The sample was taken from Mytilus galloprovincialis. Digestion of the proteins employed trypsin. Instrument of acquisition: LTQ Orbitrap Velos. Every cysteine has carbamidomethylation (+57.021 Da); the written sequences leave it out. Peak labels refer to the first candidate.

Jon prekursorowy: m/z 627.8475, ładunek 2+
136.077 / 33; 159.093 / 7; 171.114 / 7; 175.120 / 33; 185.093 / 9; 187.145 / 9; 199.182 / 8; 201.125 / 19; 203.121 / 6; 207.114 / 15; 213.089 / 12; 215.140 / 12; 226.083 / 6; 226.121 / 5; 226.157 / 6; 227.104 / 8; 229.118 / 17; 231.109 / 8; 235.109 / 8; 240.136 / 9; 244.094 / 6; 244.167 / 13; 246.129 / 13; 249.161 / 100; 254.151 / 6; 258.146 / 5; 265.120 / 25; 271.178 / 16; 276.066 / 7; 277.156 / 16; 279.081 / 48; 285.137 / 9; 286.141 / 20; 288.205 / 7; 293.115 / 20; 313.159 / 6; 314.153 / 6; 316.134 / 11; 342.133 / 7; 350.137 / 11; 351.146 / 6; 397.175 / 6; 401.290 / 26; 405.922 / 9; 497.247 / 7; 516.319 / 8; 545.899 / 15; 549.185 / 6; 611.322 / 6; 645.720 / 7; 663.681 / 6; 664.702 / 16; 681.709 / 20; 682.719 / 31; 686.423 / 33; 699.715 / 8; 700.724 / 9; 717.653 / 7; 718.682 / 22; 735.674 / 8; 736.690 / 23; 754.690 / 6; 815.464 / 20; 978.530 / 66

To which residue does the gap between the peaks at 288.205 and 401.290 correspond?
Difference 113.085, in line with leucine or isoleucine (L/I) (residue mass 113.084).

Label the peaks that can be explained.
a2 249.161
y8 978.530
y1 175.120
y6 686.423
immonium Y 136.077
y3 401.290
internal-GLD 286.141
y7 815.464
b2 277.156
y2-NH3 271.178
internal-YEG 350.137
y4 516.319
y2 288.205

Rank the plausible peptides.
* YIYEGLDLLR [99%]

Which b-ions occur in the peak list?
b2.

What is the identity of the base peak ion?
The ion a2 gives the peak at m/z 249.161; it corresponds to the first 2 residues (YI), charge 1+, minus CO.

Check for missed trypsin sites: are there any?
None were missed.